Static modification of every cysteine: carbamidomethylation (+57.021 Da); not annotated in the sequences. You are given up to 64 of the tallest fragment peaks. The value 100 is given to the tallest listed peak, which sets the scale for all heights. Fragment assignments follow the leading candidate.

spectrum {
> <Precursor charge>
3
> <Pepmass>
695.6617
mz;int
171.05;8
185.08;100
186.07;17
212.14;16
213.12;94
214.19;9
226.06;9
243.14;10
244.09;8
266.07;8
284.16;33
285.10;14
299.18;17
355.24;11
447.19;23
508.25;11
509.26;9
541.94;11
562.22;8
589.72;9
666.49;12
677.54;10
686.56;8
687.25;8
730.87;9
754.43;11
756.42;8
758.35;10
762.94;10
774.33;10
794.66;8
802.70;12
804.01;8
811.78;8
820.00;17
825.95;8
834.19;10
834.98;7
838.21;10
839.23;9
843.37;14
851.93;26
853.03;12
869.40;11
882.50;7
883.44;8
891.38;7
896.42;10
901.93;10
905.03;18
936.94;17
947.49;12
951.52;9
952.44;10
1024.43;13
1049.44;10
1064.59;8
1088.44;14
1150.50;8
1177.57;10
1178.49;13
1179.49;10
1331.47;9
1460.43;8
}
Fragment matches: {"185.08": "a2", "213.12": "b2", "266.07": "b3-H2O or y2-H2O", "284.16": "y2 or b3", "355.24": "a4", "447.19": "y3", "562.22": "y4", "666.49": "y10++", "730.87": "y11++", "754.43": "b7", "794.66": "y12++", "820.00": "b14++", "838.21": "y6", "851.93": "y13++", "936.94": "y15++", "951.52": "y7", "1088.44": "y8", "1331.47": "y10", "1460.43": "y11"}
Interpretation: VLAVNQENEHLM[Oxidation]EDYEK[Label:13C(6)15N(2)] (very strong, 99%)
Molecular formula: C82[13C]6H137N21[15N]2O33S | Monoisotopic mass: 2083.9612 Da | Intensity explained: 48% | Species: Homo sapiens | Measured neutral mass: 2083.963 Da | Order not shown by the fragments: V1-L2, A3-V4, N8-E9, M12-E13, Y15-K17

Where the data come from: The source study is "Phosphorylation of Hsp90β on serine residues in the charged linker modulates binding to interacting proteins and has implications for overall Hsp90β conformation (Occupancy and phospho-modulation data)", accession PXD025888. Origin (species): Homo sapiens. Acquisition instrument: Orbitrap Fusion. Fragments were measured at unit resolution, so match them within 0.5 m/z.